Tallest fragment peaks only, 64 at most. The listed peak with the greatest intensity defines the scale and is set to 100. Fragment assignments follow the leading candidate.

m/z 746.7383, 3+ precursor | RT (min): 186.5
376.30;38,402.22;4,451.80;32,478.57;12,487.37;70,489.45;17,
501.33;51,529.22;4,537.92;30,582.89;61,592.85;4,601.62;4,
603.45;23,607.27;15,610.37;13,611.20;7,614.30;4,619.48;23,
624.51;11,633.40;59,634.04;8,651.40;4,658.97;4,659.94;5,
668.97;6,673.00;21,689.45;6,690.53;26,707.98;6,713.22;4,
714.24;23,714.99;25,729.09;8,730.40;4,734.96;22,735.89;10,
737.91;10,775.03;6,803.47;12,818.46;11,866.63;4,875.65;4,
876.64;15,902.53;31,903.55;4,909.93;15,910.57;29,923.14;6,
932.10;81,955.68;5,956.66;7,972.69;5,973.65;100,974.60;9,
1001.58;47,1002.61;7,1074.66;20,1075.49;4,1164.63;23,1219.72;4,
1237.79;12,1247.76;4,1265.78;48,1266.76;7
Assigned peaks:
y1 +K[TMT6plex]: 376.30
y2 +L: 489.45
y3 +N: 603.45
y4 +S: 690.53
y5 +W: 876.64
y6 +P: 973.65
y6^2+: 487.37
y7 +T: 1074.66
y7^2+: 537.92
y8 +Y: 1237.79
y8^2+: 619.48
y9^2+ +V: 668.97
b4: 689.45
b5 +N: 803.47
b6 +V: 902.53
b6^2+: 451.80
b7 +V: 1001.58
b7^2+: 501.33
b8 +Y: 1164.63
b8^2+: 582.89
b9 +T: 1265.78
b9^2+: 633.40
b11^2+ +PW: 775.03
b12^2+ +S: 818.46
b13^2+ +N: 875.65
b14^2+ +L: 932.10
y6-18: 955.68
y6-17: 956.66
y8-18: 1219.72
y8-18^2+: 610.37
y9-18^2+: 659.94
b9-18: 1247.76
b9-18^2+: 624.51
b10-18^2+: 673.00
b13-18^2+: 866.63
b14-18^2+: 923.14
b6 isotope: 903.55
y6 isotope: 974.60
b7 isotope: 1002.61
y7 isotope: 1075.49
b9 isotope: 1266.76
Likeliest peptide: [TMT6plex]-MNN[Deamidated]VNVVYTPWSNLK[TMT6plex]
Conf.: 0.40
Could also be: [TMT6plex]-MN[Deamidated]NVNVVYTPWSNLK[TMT6plex], probability 0.35; [TMT6plex]-MNNVN[Deamidated]VVYTPWSNLK[TMT6plex], probability 0.20
The site of the modification is ambiguous.
From protein: Coiled-coil domain-containing protein 25 (CCDC25, Q86WR0)
Location: 85-99
Taxon: Homo sapiens
Measured neutral mass: 2237.193 Da

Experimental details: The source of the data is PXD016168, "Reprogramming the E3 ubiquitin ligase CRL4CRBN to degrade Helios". The sample analysed here came from Homo sapiens. Recorded for this sample: run type: fraction series; strain: Jurkat; material: cells; health: T-cell acute lymphoblastic leukemia cell line; time: 4 hours; tmt channels: vehicle (DMSO) x3, ALV1 1 µM, ALV2 1 µM; fraction: 11. Protease: trypsin. The instrument in this experiment was Orbitrap Fusion Lumos; ions were fragmented by CID. The fragment scans are low resolution (about ±0.5 m/z).